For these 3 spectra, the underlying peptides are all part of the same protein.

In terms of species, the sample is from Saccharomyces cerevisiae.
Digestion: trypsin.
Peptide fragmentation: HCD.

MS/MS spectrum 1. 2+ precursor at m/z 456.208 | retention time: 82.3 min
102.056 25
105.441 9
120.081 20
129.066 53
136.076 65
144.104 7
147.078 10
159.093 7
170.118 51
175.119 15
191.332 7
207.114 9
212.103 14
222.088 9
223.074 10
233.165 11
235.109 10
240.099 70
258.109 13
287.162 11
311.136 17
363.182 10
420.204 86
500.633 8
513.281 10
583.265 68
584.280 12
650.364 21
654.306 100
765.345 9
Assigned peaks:
175.119,y1 +R
363.182,y3 +GM
420.204,y4 +G
583.265,y5 +Y
654.306,y6 +A
258.109,b2 +EQ
765.345,y7-NH3
240.099,b2-H2O
311.136,b3-H2O
102.056,a1
207.114,int. AY-CO
235.109,int. AY
136.076,imm Y
Leading candidate: EQAYGGMR (confident)

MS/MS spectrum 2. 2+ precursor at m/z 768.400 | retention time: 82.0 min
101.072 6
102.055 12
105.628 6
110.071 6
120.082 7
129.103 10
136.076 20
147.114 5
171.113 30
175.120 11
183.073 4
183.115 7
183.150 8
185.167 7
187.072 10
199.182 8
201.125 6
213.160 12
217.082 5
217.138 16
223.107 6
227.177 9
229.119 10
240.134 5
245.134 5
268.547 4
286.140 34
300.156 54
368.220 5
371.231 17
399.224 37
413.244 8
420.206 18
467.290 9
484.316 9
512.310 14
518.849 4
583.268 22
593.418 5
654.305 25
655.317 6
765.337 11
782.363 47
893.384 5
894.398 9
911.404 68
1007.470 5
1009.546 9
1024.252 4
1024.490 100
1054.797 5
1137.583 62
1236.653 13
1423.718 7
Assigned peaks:
175.120,y1 +R
420.206,y4 +GGM
583.268,y5 +Y
654.305,y6 +A
782.363,y7 +Q
911.404,y8 +E
1024.490,y9 +L
1137.583,y10 +L
1236.653,y11 +V
171.113,b2 +IG
300.156,b3 +E
399.224,b4 +V
512.310,b5 +L
765.337,y7-NH3
1007.470,y9-NH3
371.231,a4
484.316,a5
185.167,int. VL-CO
187.072,int. GE
199.182,int. LL-CO
201.125,int. EV-CO
213.160,int. VL
227.177,int. LL
229.119,int. EV
286.140,int. GEV
101.072,imm Q
102.055,imm E
136.076,imm Y
Leading candidate: IGEVLLEQAYGGMR (confident)

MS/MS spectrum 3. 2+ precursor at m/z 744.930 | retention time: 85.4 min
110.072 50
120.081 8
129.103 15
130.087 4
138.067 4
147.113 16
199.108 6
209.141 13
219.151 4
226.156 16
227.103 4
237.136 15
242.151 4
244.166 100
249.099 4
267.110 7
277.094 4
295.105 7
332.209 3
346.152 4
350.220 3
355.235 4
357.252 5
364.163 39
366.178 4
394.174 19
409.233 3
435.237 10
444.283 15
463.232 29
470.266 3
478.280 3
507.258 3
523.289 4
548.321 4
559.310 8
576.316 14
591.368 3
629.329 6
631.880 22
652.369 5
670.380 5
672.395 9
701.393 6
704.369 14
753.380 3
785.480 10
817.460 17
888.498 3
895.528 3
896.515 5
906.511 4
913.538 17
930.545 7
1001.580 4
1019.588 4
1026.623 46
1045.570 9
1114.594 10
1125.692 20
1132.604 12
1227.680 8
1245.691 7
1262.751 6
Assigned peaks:
147.113,y1 +K
244.166,y2 +P
357.252,y3 +L
444.283,y4 +S
559.310,y5 +D
672.395,y6 +L
785.480,y7 +L
913.538,y8 +Q
1026.623,y9 +I
1125.692,y10 +V
1262.751,y11 +H
631.880,y11++
227.103,b2 +PE
364.163,b3 +H
463.232,b4 +V
576.316,b5 +I
704.369,b6 +Q
817.460,b7 +L
409.233,b7++
930.545,b8 +L
1045.570,b9 +D
523.289,b9++
1132.604,b10 +S
1245.691,b11 +L
129.103,y1-H2O
130.087,y1-NH3
226.156,y2-H2O
895.528,y8-H2O
896.515,y8-NH3
346.152,b3-H2O
1114.594,b10-H2O
1227.680,b11-H2O
199.108,a2
435.237,a4
548.321,a5
209.141,int. HV-CO
237.136,int. HV
242.151,int. IQ
249.099,int. EH-H2O
267.110,int. EH
350.220,int. HVI
355.235,int. IQL
366.178,int. EHV
470.266,int. QLLD
478.280,int. HVIQ
110.072,imm H
Leading candidate: PEHVIQLLDSLPK (confident)

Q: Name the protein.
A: Citrate synthase, mitochondrial (CIT1, P00890).

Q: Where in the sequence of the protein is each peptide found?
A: IGEVLLEQAYGGMR (72-85), EQAYGGMR (78-85), PEHVIQLLDSLPK (160-172).

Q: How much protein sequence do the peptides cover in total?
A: Sequence coverage: 27/479 residues, 6%.